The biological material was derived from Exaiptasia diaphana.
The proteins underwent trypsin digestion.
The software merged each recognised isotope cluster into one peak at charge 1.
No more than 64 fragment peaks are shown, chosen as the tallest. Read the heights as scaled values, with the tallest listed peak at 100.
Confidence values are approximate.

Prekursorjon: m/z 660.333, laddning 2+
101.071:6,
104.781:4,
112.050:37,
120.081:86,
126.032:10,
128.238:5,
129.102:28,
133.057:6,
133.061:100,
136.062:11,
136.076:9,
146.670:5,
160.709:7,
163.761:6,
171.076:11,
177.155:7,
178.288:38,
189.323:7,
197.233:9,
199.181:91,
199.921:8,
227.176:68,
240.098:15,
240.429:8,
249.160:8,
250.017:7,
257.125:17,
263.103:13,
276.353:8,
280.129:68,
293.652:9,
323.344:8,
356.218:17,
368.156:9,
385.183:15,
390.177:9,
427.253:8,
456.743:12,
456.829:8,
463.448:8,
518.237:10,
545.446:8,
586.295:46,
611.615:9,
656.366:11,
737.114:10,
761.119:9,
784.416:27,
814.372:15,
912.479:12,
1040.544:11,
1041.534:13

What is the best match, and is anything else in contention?
1. LIEATQQQQFN (confidence 99%)

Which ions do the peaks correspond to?
y1 = 133.061, a2 = 199.181, immonium F = 120.081, b2 = 227.176, y2 = 280.129, b7 = 784.416, b3 = 356.218, int. QQ = 257.125, int. QQQ = 385.183, y2-NH3 = 263.103, b8 = 912.479, b9 = 1040.544, b6 = 656.366, y4-H2O = 518.237, y3-H2O = 390.177, b4 = 427.253, immonium Q = 101.071

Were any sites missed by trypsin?
None were missed.

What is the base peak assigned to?
Identity of m/z 133.061: y1 - the last residue (N), charge 1+.

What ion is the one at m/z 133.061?
m/z 133.061 is labelled y1, which refers to the last residue (N), charge 1+.